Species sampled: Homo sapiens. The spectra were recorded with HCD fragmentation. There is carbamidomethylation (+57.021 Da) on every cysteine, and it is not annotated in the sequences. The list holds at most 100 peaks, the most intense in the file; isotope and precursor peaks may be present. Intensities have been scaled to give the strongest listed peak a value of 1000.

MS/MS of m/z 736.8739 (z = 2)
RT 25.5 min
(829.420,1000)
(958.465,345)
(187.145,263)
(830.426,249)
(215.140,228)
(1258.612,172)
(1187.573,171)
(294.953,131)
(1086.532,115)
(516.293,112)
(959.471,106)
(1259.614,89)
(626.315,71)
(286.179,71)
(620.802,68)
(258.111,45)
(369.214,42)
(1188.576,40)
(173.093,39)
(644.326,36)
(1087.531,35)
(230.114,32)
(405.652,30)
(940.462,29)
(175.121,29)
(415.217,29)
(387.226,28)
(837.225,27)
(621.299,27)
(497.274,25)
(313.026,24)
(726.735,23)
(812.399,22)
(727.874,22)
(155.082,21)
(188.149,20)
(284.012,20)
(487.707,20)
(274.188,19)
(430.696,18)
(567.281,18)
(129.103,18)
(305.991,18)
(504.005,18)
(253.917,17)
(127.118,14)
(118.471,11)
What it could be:
  TLATQEPTDNQVR (0.99)
Formula: C60H101N19O24
Error: +4.5 ppm
Backbone bonds with an ion: 8 of 12
Source protein: Rho GTPase-activating protein 7 (DLC1, Q96QB1)
Residues: 324-336
Protein's organism: Homo sapiens
Stretches of unproven order: T1-L2, P7-D9, N10-Q11
Assignments: 829.420 (y7); 958.465 (y8); 187.145 (a2); 830.426 (y7 isotope); 215.140 (b2); 1258.612 (y11); 1187.573 (y10); 1086.532 (y9); 516.293 (y4); 959.471 (y8 isotope); 1259.614 (y11 isotope); 626.315 (b6-H2O); 286.179 (b3); 620.802 (y11-H2O^2+); 258.111 (int(QE)); 369.214 (b4-H2O); 1188.576 (y10 isotope); 173.093 (int(AT)); 644.326 (b6); 1087.531 (y9 isotope); 230.114 (int(TQ)); 940.462 (y8-H2O); 175.121 (y1); 415.217 (y7^2+); 387.226 (b4); 621.299 (y11-H2O^2+ isotope); 497.274 (b5-H2O); 812.399 (y7-NH3); 727.874 (parent-H2O^2+); 155.082 (int(AT-H2O)); 188.149 (a2 isotope); 274.188 (y2)